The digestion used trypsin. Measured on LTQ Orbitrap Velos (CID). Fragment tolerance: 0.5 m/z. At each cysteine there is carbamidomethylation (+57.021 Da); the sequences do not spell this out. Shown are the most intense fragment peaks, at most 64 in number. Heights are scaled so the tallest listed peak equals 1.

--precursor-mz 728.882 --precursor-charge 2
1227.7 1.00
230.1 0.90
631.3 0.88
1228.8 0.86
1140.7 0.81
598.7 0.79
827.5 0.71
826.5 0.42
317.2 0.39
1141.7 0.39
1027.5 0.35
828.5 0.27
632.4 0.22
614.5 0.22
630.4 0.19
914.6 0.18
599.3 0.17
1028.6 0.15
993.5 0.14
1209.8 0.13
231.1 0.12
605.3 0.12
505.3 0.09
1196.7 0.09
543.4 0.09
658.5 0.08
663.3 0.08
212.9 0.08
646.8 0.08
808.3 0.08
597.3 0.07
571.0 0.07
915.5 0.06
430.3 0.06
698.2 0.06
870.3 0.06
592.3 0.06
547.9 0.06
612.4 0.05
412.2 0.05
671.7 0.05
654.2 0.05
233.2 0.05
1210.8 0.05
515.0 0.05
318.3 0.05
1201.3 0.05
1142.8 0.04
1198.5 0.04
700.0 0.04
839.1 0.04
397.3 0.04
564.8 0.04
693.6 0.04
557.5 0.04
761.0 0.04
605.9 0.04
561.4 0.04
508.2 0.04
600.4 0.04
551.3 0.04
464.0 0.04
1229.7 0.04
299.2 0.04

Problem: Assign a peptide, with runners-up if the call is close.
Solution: VRCSQPVSILSPN 99%

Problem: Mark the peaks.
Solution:
ion	m/z
y2+	230.1
y3-H2O+	299.2
y3+	317.2
y4-H2O+	412.2
y4+	430.3
b9-H2O++	505.3
y5+	543.4
y6-H2O+	612.4
b11++	614.5
y6+	630.4
b5+	631.3
b5+ isotope	632.4
y8+	826.5
b7+	827.5
b7+ isotope	828.5
b8+	914.6
b8+ isotope	915.5
b9+	1027.5
b9+ isotope	1028.6
b10+	1140.7
b10+ isotope	1141.7
b11-H2O+	1209.8
b11+	1227.7
b11+ isotope	1228.8

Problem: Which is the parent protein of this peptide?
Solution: Acrosin-binding protein (ACRBP, Q29016), residues 121 to 133 (not unique: other genes encoding it, 1).

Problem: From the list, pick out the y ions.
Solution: y2, y3, y4, y5, y6 and y8.

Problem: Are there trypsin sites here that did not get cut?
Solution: Yes: after R2 (1 in all).